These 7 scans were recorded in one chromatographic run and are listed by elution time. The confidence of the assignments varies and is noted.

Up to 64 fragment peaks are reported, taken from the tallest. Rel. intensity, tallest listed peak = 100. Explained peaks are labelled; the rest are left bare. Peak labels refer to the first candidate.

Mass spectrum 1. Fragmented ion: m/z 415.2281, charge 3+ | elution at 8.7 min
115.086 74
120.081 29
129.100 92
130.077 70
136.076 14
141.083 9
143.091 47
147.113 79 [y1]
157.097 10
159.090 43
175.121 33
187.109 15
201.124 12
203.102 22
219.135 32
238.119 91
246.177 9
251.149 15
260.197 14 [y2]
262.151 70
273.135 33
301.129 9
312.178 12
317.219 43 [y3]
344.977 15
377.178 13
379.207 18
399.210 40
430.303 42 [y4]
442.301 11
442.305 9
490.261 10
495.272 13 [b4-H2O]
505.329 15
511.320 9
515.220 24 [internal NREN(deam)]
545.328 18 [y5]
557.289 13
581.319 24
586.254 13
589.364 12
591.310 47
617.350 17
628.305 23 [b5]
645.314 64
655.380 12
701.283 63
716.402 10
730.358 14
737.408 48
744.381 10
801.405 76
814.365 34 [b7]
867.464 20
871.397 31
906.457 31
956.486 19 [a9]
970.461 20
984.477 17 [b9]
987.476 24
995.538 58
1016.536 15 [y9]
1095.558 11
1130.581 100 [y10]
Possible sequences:
1. LNREN(deam)ADIGLK (55%)
2. LN(deam)RENADIGLK (40%)

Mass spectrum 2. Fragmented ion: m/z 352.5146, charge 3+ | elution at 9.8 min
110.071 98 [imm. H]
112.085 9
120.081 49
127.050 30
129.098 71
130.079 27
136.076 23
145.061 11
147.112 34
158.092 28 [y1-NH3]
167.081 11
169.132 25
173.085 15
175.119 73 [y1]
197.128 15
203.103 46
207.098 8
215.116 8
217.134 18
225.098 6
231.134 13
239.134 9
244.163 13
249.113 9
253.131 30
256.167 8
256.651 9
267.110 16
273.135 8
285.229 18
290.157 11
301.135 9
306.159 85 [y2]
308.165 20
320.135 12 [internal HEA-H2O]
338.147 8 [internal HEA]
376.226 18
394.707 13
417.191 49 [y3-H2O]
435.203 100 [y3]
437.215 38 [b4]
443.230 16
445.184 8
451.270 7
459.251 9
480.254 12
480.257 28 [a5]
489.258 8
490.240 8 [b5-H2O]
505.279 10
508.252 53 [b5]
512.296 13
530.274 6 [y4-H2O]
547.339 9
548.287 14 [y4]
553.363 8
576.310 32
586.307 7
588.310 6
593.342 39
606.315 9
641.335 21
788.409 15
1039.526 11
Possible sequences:
1. GIHEALEMR (99%)

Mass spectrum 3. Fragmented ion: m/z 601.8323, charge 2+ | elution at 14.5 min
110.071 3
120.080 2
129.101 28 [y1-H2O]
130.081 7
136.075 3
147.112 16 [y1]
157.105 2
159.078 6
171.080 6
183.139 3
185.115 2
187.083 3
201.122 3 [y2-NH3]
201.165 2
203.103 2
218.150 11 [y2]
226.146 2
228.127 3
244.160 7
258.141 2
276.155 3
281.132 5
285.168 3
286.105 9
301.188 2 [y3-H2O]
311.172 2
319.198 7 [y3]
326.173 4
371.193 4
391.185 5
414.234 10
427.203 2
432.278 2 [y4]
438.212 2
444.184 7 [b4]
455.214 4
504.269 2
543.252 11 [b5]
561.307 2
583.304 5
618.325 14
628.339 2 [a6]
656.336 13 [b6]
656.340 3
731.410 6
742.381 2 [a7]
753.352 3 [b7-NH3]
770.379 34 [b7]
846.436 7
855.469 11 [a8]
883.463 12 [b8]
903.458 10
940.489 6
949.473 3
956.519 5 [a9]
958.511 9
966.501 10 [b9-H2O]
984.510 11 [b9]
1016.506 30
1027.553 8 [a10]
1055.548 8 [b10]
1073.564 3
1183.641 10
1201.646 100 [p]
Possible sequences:
1. RDGDVLNLTAK picked at isotope +1 (99%)

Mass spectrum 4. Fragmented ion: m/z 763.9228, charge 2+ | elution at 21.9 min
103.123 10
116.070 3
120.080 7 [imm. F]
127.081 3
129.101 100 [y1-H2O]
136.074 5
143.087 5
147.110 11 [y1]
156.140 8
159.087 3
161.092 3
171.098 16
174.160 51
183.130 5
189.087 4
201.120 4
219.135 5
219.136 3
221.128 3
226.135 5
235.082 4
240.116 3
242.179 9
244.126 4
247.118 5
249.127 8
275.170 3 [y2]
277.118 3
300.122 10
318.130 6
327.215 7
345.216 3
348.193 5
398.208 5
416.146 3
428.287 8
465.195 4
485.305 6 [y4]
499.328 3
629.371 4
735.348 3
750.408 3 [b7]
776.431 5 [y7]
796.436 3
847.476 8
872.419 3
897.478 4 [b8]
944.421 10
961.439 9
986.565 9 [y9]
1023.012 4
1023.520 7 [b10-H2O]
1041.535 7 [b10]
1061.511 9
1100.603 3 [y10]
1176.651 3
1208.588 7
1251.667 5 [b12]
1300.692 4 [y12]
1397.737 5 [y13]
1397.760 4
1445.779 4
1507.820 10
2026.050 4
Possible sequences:
1. KPAENPIFGSPLQK picked at isotope +1 (99%)

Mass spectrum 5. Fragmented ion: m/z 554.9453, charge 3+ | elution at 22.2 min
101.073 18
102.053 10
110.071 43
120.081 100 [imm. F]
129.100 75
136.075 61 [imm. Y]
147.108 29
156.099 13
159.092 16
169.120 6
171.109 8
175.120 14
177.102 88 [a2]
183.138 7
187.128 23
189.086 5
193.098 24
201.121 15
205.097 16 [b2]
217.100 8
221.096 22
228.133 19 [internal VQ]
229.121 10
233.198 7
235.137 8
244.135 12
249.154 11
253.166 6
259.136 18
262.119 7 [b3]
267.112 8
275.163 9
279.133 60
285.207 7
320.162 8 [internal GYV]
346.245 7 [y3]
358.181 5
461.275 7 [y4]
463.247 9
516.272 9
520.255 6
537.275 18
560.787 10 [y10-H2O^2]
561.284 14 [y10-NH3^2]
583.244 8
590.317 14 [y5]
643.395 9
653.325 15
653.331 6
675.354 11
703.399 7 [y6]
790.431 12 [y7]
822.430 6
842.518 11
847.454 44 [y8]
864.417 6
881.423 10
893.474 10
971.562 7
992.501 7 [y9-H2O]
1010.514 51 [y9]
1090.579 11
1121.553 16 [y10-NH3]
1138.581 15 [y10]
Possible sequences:
1. GFGYVQYGSIEDAKK picked at isotope +1 (99%)

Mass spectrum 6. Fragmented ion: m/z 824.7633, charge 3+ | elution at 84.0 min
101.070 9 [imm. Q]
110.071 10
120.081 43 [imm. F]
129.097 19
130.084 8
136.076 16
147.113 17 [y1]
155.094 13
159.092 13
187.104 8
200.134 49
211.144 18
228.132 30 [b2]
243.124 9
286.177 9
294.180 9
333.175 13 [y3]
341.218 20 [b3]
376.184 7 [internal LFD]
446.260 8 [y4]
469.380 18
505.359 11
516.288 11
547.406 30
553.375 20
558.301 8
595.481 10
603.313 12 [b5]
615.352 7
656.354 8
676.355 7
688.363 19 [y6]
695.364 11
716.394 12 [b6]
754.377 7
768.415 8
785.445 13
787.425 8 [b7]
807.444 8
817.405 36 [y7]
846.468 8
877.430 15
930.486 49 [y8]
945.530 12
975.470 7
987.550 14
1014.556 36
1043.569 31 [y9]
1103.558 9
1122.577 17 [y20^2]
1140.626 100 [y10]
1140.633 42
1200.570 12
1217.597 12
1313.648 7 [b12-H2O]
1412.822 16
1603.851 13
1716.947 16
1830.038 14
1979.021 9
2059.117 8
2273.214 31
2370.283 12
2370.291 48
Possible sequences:
1. NILFDIANDDSLPLLENQIGEK picked at isotope +1 (99%)

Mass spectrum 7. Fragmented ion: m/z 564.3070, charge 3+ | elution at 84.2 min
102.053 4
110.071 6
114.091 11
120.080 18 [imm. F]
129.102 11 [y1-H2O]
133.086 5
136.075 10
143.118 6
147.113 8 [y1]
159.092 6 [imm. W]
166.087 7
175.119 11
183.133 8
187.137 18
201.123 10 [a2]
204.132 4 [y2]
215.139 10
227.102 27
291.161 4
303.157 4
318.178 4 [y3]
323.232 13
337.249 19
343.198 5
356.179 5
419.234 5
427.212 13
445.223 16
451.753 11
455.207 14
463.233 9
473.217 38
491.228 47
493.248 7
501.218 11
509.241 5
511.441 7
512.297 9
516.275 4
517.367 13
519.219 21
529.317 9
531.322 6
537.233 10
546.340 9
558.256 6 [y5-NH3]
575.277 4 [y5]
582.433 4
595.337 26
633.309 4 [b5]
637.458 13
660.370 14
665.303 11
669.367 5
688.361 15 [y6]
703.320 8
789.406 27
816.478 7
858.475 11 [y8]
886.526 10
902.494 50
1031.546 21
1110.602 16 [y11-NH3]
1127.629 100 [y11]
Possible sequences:
1. LDWFAVVGIIQENGK picked at isotope +2 (99%)

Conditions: Digestion was done with trypsin.